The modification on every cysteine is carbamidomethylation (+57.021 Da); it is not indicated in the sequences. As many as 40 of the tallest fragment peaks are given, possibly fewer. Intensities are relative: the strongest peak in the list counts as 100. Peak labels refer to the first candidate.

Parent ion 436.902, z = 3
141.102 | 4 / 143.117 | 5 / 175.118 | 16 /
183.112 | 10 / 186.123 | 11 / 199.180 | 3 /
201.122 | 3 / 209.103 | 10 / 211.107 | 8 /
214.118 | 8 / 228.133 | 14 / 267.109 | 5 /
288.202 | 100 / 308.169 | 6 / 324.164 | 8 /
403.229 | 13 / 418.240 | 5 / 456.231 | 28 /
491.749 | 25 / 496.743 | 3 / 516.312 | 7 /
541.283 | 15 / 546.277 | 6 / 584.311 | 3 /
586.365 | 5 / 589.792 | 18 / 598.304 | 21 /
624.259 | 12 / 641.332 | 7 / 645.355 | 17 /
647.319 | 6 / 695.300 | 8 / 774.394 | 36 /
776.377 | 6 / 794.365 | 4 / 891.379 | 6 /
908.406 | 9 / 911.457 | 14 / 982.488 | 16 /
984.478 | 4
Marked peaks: [(175.118, "y1"), (186.123, "int(NV-CO)"), (209.103, "int(AH)"), (211.107, "b2-NH3"), (214.118, "int(NV)"), (228.133, "b2"), (267.109, "int(HE)"), (288.202, "y2"), (308.169, "int(VAH)"), (324.164, "b6-NH3^2"), (403.229, "y3"), (456.231, "y7^2"), (491.749, "y8^2"), (516.312, "y4"), (541.283, "y9^2"), (589.792, "y10-NH3^2"), (598.304, "y10^2"), (645.355, "y5"), (774.394, "y6"), (911.457, "y7"), (982.488, "y8")]
Proposed peptides:
- LNVAHEEIDLR (0.99)
Modified residues: none; Molecular formula: C56H93N17O19; Monoisotopic mass: 1307.6834 Da; Source protein: DNA repair nuclease/redox regulator APEX1 (APEX1, P27695); Position in protein: 211-221; Taxon: Homo sapiens; Observed mass: 1307.684 Da

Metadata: Sample from Homo sapiens. Protein amino groups acetylated, ubiquitin removed by USP2 catalytic core, freed lysine amines chemically tagged; ubiquitinated peptides isolated by COFRADIC fractionation; LC-MS/MS on Q Exactive. Acquired with HCD fragmentation.